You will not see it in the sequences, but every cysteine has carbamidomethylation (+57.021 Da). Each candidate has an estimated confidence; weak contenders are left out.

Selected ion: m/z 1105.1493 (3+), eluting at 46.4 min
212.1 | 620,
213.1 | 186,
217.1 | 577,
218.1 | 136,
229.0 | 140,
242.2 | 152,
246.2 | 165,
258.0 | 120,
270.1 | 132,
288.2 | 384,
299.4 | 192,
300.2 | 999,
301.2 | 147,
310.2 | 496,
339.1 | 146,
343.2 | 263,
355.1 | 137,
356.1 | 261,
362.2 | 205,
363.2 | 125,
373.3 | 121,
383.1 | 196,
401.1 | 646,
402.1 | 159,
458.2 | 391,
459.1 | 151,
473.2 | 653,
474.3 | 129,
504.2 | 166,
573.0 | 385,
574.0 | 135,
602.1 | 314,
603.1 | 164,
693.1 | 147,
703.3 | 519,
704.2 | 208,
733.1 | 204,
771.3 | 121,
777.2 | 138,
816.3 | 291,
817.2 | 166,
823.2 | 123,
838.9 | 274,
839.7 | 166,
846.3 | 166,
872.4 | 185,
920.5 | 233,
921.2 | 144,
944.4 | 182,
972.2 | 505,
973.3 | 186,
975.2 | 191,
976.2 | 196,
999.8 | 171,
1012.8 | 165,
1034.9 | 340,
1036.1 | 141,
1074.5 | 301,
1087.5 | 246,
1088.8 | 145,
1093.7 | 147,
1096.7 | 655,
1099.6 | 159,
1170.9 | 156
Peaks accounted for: b3 at 300.2, y2 at 310.2, b4-18 at 383.1, b4 at 401.1, b4+i at 402.1, y3 at 473.2, y3+i at 474.3, y4 at 602.1, y4+i at 603.1, y5 at 703.3, y5+i at 704.2, y6 at 816.3, y6+i at 817.2, y13(2+) or b15-18(2+) at 838.9, y14(2+) at 920.5, y7 at 944.4, y23(3+) at 972.2, y16(2+) at 1034.9, y18(2+) at 1170.9
Possible identities:
1. LADTPNMDDCIEVYGKEECEQITEYYK | 0.99
Mods: only the fixed ones
Formula: C141H213N33O53S3
Error: +3.4 ppm
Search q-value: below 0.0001
Source protein: SPbeta prophage-derived uncharacterized lipoprotein YokB (yokB, O32005)
Measured neutral mass: 3312.426 Da
Residues whose order the peaks leave open: L1-D3, P5-D9, C10-I11, E12-V13, Y14-E20, Y26-K27

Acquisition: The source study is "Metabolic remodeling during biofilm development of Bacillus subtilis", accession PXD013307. Sample organism: Bacillus subtilis subsp. subtilis NCIB 3610 = ATCC 6051 = DSM 10. Proteolytic enzyme: trypsin. Fragmentation mode: HCD. Fragment tolerance: 0.5 m/z.